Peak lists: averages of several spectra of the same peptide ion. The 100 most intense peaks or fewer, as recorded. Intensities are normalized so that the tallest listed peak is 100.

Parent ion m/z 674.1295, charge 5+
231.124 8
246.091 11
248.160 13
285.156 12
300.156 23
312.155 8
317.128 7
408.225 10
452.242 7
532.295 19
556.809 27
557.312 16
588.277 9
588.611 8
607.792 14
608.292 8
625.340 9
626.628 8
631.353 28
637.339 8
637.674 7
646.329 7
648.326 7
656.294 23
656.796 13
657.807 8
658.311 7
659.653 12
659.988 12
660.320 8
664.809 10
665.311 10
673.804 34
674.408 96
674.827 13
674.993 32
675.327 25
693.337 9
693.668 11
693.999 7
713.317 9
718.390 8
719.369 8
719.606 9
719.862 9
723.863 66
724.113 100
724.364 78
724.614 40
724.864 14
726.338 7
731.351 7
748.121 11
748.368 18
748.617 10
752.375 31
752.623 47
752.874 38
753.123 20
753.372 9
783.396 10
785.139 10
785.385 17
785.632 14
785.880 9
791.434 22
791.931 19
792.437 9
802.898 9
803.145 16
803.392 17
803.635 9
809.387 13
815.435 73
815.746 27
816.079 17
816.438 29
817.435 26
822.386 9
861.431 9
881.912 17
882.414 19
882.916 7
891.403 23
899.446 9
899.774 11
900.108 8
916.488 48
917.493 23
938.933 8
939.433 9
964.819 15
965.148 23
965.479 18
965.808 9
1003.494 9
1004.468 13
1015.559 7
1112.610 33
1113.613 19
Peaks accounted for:
ion	m/z
y2	248.160
y6	718.390
y7	815.435
y7++	408.225
y8	916.488
y9	1015.559
y10	1112.610
y10++	556.809
y11++	625.340
y14++	791.434
y17+++	637.339
y25+++	899.446
GVQ internal	285.156
PVD internal	312.155
AMN internal	317.128
y10++ 13C	557.312
y17+++ 13C	637.674
y14++ 13C	791.931
y14++ 13C2	792.437
y7 13C	816.438
y7 13C2	817.435
y25+++ 13C	899.774
y25+++ 13C2	900.108
y8 13C	917.493
y10 13C	1113.613
Candidate: GTAMNPVDHPHGGGEGRN(+0.98)FGKHPVTPWGVQTK [moderate, 75%]; GTAMN(+0.98)PVDHPHGGGEGRNFGKHPVTPWGVQTK [very low, 20%]
The site of the modification is ambiguous.
From protein: Large ribosomal subunit protein uL2 (rplB, P60422)

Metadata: The sample originates from Escherichia coli. Fragmentation technique: HCD.